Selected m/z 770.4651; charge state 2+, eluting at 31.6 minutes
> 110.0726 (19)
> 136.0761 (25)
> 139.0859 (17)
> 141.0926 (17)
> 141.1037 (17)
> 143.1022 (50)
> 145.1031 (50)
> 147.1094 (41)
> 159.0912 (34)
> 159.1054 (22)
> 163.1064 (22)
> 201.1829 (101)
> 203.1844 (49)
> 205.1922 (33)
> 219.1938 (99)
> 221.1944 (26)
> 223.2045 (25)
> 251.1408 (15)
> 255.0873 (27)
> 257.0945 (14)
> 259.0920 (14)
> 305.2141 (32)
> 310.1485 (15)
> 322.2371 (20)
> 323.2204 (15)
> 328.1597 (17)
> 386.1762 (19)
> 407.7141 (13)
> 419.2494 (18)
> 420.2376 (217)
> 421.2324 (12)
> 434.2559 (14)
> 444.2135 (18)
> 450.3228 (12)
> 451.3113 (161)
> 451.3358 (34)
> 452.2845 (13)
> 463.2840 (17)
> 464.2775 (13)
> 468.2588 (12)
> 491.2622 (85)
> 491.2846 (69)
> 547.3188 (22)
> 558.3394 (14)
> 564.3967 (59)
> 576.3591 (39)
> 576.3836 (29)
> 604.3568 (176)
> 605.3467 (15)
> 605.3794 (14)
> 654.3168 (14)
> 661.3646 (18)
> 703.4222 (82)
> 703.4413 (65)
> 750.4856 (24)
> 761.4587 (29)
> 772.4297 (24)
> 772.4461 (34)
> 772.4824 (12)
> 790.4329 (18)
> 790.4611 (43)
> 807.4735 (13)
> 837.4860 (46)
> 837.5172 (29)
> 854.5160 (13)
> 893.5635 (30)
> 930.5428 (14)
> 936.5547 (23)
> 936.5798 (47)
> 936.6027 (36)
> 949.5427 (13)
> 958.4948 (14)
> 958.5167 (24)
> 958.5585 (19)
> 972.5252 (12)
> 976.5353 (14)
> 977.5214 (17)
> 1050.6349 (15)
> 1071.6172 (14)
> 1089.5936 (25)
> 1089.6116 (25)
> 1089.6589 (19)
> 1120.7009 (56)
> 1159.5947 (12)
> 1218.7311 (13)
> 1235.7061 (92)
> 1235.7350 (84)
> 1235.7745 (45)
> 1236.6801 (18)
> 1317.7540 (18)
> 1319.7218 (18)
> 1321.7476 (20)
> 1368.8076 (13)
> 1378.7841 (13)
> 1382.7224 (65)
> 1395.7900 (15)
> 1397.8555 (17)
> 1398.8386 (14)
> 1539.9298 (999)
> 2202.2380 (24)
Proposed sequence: [+304.2054]-DAIVSWIK[+304.2054]
Certainty: 99%
Alternative assignments: none
Monoisotopic mass: 1538.9282 Da | Share of listed intensity explained: 51% | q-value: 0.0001 | Stretches of unproven order: none
Fragment ions:
  159.0912 imm. W
  420.2376 b1
  451.3113 y1
  463.2840 a2
  491.2846 b2
  564.3967 y2
  576.3591 a3
  604.3568 b3
  703.4222 b4
  750.4856 y3
  761.4587 parent-H2O²⁺
  772.4461 b5-H2O
  790.4611 b5
  837.5172 y4
  936.5798 y5
  958.5167 b6-H2O
  976.5353 b6
  1071.6172 b7-H2O
  1089.6116 b7
  1120.7009 y7
  1539.9298 parent

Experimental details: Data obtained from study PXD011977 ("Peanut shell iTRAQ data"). Taxon: Arachis hypogaea. Conditions of this sample: run type: fraction series; material: shell; extract: high-pH reversed-phase peptide fraction; itraq channels: mixed treatment conditions. Digestion protease: trypsin. What were the spectra measured on? TripleTOF 5600.